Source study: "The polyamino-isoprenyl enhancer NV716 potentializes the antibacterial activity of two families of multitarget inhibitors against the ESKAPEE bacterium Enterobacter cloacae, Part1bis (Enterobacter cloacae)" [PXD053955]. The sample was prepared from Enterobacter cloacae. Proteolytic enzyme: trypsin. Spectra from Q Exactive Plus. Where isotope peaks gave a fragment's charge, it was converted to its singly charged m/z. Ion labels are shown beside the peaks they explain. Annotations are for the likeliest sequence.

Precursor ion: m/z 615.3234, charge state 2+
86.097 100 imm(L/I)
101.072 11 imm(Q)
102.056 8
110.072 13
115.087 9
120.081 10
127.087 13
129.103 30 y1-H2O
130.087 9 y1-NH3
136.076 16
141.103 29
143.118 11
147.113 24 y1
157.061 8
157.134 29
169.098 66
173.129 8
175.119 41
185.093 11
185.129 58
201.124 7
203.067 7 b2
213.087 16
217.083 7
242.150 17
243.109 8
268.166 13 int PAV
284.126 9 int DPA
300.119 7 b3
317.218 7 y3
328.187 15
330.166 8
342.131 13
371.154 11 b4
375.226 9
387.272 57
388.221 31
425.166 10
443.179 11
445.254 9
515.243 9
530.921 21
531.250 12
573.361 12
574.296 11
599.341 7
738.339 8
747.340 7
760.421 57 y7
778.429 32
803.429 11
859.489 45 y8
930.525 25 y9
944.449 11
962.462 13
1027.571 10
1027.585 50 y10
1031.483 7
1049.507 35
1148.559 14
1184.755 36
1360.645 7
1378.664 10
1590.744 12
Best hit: SDPAVSQLDAVK
Reliability: near certain, 99%
Calculated mass: 1228.6299 Da; Share of listed intensity explained: 33%; Bond coverage: 6 of 11; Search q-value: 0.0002